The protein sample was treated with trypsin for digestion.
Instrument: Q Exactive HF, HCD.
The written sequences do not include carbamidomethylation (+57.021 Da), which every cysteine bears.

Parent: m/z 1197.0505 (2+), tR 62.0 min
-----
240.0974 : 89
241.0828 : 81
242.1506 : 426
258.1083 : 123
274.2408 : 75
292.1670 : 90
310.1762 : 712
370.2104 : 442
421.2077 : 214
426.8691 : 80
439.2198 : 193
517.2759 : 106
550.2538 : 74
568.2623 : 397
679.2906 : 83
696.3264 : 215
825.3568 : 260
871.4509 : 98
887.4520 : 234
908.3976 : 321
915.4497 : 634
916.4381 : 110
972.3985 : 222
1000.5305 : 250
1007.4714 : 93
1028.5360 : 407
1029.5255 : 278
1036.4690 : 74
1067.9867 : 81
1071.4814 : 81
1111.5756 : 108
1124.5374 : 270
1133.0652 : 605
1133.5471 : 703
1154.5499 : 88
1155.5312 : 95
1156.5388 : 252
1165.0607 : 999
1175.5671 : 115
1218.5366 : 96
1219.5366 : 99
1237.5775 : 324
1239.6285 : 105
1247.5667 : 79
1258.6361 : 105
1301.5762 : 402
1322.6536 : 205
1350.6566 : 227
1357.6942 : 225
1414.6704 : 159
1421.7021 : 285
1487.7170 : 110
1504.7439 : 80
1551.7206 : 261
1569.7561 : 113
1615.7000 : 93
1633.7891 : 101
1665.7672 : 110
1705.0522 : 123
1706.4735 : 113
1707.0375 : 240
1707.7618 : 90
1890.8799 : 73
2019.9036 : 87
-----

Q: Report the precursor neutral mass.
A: In daltons, 2392.086, from (m/z − 1.00728) × 2.

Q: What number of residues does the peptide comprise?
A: Residues: 18.

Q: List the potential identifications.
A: {"LQQFFNHIM[Oxidation]FVM[Oxidation]EQEEYK": 0.99}

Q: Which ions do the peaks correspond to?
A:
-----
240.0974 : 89 int(EQ-H2O)
241.0828 : 81 ?
242.1506 : 426 b2+
258.1083 : 123 int(EQ)
274.2408 : 75 ?
292.1670 : 90 y2-H2O+
310.1762 : 712 y2+
370.2104 : 442 b3+
421.2077 : 214 y3-H2O+
426.8691 : 80 ?
439.2198 : 193 y3+
517.2759 : 106 b4+
550.2538 : 74 y4-H2O+
568.2623 : 397 y4+
679.2906 : 83 y5-NH3+
696.3264 : 215 y5+
825.3568 : 260 y6+
871.4509 : 98 ?
887.4520 : 234 a7+
908.3976 : 321 y7-CH4SO+
915.4497 : 634 b7+
916.4381 : 110 ?
972.3985 : 222 y7+
1000.5305 : 250 ?
1007.4714 : 93 y8-CH4SO+
1028.5360 : 407 b8+
1029.5255 : 278 ?
1036.4690 : 74 ?
1067.9867 : 81 y16-NH3++
1071.4814 : 81 y8+
1111.5756 : 108 b9-CH4SO+
1124.5374 : 270 ?
1133.0652 : 605 ?
1133.5471 : 703 ?
1154.5499 : 88 ?
1155.5312 : 95 ?
1156.5388 : 252 ?
1165.0607 : 999 precursor-CH4SO++
1175.5671 : 115 b9+
1218.5366 : 96 y9+
1219.5366 : 99 y9+ isotope
1237.5775 : 324 ?
1239.6285 : 105 ?
1247.5667 : 79 ?
1258.6361 : 105 b10-CH4SO+
1301.5762 : 402 y10-CH4SO+
1322.6536 : 205 b10+
1350.6566 : 227 ?
1357.6942 : 225 ?
1414.6704 : 159 ?
1421.7021 : 285 b11+
1487.7170 : 110 ?
1504.7439 : 80 b12-CH4SO+
1551.7206 : 261 b12-NH3+
1569.7561 : 113 ?
1615.7000 : 93 y12+
1633.7891 : 101 b13-CH4SO+
1665.7672 : 110 y13-CH4SO+
1705.0522 : 123 ?
1706.4735 : 113 ?
1707.0375 : 240 ?
1707.7618 : 90 ?
1890.8799 : 73 b15-CH4SO+
2019.9036 : 87 ?
-----